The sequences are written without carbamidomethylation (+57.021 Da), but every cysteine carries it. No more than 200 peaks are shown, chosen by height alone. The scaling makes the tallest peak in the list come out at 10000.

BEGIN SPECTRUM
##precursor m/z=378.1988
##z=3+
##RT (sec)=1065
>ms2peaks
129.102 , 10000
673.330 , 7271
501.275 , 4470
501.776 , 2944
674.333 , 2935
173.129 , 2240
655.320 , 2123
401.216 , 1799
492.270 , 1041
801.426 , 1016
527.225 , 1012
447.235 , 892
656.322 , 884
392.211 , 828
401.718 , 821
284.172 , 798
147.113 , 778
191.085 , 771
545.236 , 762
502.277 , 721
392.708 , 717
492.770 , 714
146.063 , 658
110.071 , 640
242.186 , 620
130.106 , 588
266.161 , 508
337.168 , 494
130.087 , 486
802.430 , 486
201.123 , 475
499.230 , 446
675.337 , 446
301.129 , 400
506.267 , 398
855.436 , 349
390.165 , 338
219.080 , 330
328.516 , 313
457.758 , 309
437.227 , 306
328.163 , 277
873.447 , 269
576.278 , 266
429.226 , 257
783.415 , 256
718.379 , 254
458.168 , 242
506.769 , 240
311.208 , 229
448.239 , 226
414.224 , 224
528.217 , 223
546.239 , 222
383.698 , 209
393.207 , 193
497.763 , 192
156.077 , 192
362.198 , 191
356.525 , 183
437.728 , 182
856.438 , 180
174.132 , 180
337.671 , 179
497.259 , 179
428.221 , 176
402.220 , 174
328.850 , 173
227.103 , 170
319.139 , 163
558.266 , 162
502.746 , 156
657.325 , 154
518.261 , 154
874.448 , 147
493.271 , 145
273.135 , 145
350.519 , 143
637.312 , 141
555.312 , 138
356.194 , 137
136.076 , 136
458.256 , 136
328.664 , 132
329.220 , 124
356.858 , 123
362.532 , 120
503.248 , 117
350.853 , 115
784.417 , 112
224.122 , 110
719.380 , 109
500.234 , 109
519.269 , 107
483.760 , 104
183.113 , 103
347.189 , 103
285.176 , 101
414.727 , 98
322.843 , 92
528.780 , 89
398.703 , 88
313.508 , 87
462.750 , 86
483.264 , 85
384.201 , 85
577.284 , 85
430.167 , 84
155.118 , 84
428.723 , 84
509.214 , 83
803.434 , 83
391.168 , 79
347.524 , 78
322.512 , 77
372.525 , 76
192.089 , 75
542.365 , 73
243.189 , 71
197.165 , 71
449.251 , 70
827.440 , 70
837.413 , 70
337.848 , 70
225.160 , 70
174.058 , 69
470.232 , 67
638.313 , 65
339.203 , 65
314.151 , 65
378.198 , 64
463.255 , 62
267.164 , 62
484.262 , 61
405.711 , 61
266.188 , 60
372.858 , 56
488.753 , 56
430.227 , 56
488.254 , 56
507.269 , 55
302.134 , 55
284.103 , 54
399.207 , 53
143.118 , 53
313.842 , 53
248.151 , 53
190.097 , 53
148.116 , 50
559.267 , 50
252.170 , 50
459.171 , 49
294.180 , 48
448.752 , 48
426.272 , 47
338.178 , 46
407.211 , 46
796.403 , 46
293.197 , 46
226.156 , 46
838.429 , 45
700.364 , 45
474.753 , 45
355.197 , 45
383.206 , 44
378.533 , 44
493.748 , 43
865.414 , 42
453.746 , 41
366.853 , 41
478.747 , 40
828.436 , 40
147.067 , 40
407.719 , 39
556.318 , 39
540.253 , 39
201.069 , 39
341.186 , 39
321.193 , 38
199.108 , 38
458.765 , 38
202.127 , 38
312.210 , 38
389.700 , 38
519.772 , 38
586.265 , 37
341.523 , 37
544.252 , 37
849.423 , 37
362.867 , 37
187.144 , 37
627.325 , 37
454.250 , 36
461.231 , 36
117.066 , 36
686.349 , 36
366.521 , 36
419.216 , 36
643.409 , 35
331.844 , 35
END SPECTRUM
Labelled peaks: y1 at 147.113, y2 at 284.172, y3 at 447.235, y3++ at 224.122, y4 at 576.278, y5 at 673.330, y5++ at 337.168, y6 at 801.426, y6++ at 401.216, y7++ at 457.758, y8++ at 501.275, b2 at 219.080, b6 at 686.349, b7 at 849.423, y1-H2O at 129.102, y1-NH3 at 130.087, y2-H2O at 266.161, y3-H2O at 429.226, y4-H2O at 558.266, y5-H2O at 655.320, y5-H2O++ at 328.163, y6-H2O at 783.415, y6-H2O++ at 392.211, y7-H2O++ at 448.752, y8-H2O++ at 492.270, b2-H2O at 201.069, b3-H2O at 314.151, a2 at 191.085, prec-NH3+++ at 372.525, prec+++ at 378.198, internal SL-CO at 173.129, internal SL-H2O at 183.113, internal PE-CO at 199.108, internal SL at 201.123, internal KP at 226.156, internal PE at 227.103, internal LK at 242.186, internal YH-CO at 273.135, internal YH at 301.129, internal SLK-H2O at 311.208, internal SLK at 329.220, internal KPE at 355.197, internal PEY at 390.165, internal SLKP at 426.272, internal KPEY at 518.261, internal PEYH at 527.225, H immonium at 110.071, Y immonium at 136.076, y1-H2O 13C at 130.106, y1 13C at 148.116, internal SL-CO 13C at 174.132, a2 13C at 192.089, internal SL 13C at 202.127, internal LK 13C at 243.189, y2-H2O 13C at 267.164, y2 13C at 285.176, internal YH 13C at 302.134, internal SLK-H2O 13C at 312.210, y5-H2O++ 13C at 328.664, y5++ 13C at 337.671, prec-NH3+++ 13C at 372.858, prec+++ 13C at 378.533, internal PEY 13C at 391.168, y6++ 13C at 401.718, y6++ 13C2 at 402.220, y3-H2O 13C at 430.227, y3 13C at 448.239, y7++ 13C at 458.256, y8-H2O++ 13C at 492.770, y8-H2O++ 13C2 at 493.271, y8++ 13C at 501.776, y8++ 13C2 at 502.277, internal KPEY 13C at 519.269, y4-H2O 13C at 559.267, y4 13C at 577.284, y5-H2O 13C at 656.322, y5-H2O 13C2 at 657.325, y5 13C at 674.333, y5 13C2 at 675.337, y6-H2O 13C at 784.417, y6 13C at 802.430, y6 13C2 at 803.434
Proposed peptides:
* MSLKPEYHK - 0.99
PTMs: none
Elemental formula: C51H81N13O14S
Share of listed intensity explained: 80%
Cleavages seen: 8 of 8
Neutral mass: 1131.575 Da
Order not shown by the fragments: none

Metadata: Recorded for this sample: run type: standard. Fragmentation: HCD. The peptides are synthetic standards.